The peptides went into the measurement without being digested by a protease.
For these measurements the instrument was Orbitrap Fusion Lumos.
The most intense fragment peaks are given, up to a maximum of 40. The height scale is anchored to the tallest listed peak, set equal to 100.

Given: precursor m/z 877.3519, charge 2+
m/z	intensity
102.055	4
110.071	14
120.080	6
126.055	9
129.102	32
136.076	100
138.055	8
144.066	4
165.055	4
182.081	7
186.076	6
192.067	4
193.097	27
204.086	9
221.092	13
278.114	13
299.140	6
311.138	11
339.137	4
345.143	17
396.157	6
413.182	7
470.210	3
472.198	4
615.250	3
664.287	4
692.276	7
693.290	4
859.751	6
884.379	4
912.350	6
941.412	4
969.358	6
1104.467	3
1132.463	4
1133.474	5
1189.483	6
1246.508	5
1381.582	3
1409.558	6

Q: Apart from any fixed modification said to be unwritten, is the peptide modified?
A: None to report.

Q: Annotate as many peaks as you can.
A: 136.076 is immonium Y, 193.097 is a2, 345.143 is y2, 110.071 is immonium H, 278.114 is b3, 221.092 is b2, 182.081 is y1, 1189.483 is b12, 1409.558 is b14, 912.350 is b9, 1133.474 is b11 isotope, 1246.508 is b13, 1132.463 is b11

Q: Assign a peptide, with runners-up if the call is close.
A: GYGYGGYGHGYGGYYY (99%)